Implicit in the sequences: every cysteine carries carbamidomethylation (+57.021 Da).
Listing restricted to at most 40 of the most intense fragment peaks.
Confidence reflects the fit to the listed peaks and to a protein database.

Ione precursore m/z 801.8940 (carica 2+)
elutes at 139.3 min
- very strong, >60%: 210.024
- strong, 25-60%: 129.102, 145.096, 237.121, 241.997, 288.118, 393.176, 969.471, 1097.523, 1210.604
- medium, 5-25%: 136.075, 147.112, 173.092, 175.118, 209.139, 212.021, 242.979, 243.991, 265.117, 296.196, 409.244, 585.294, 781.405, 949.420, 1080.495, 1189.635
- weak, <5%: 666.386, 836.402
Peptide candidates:
1. TYQIQGMSADVYVK	very strong, 99%
Chemical formula: C71H111N17O23S; Theoretical neutral mass: 1601.7759 Da; Mass error: -1.6 ppm; Explained intensity: 50%; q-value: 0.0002; Source protein: Protein OrfX2/OrfX3/P47 domain-containing protein (PP_2006, Q88LC9); Protein positions: 141-154; Organism: Pseudomonas putida; Neutral mass: 1601.773 Da
Annotated peaks: y1 at 147.112 | y3 at 409.244 | y7 at 781.405 | y9 at 969.471 | y10 at 1097.523 | y11 at 1210.604 | b2 at 265.117 | b3 at 393.176 | y1-18 at 129.102 | y10-17 at 1080.495 | a2 at 237.121 | imm(Y) at 136.075

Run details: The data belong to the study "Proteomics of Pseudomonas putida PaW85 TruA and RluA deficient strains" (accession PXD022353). Biological source: Pseudomonas putida KT2440. Sample details: strain: PaW85 (KT2440 isogenic); material: whole cells; genotype: truA deletion; medium: M9 glucose + casamino acids; time: mid-log phase. Proteolytic enzyme: trypsin. Tandem mass spectra were obtained on LTQ Orbitrap XL.